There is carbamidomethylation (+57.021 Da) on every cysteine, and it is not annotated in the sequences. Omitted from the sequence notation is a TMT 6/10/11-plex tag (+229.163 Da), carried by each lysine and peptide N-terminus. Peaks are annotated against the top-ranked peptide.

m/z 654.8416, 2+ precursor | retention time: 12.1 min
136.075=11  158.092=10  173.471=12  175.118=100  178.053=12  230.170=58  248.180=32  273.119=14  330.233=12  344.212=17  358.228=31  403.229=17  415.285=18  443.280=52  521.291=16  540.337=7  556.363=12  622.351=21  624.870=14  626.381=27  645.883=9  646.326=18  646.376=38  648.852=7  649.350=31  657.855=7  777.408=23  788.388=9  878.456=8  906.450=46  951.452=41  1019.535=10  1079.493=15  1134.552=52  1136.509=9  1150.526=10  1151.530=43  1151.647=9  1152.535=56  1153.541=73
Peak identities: 175.118 y1 +R, 403.229 y3 +LD, 788.388 y6 +QQE, 951.452 y7 +Y, 358.228 b1 +Q, 521.291 b2 +Y, 649.350 b3 +Q, 777.408 b4 +Q, 906.450 b5 +E, 1019.535 b6 +L, 1134.552 b7 +D, 158.092 y1-NH3, 273.119 y2-NH3, 330.233 a1, 878.456 a5, 646.326 parent-NH3++, 136.075 Imm-Y, 230.170 intact tag
Proposed peptide: QYQQELDR 0.99
Formula: C53[13C]4H90N15[15N]O19; Precursor error: +1.1 ppm; Matched intensity: 50%; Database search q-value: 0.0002; Source protein: Nucleoporin NUP120 (NUP120, G0S0E7); Protein positions: 1229-1236; Protein's organism: Chaetomium thermophilum; Measured neutral mass: 1307.669 Da; Order not shown by the fragments: none

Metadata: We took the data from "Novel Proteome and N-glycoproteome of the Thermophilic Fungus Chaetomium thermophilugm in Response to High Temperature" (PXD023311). Source species: Thermochaetoides thermophila. Experimental condition: strain: CGMCC 3.17990; material: mycelium; medium: CCM medium; time: 3 days growth; temperature: 30, 50 and 55 °C mixed in one TMT set; fraction: 3. Digest: trypsin. Instrument used: Q Exactive Plus. Fragmentation used: HCD.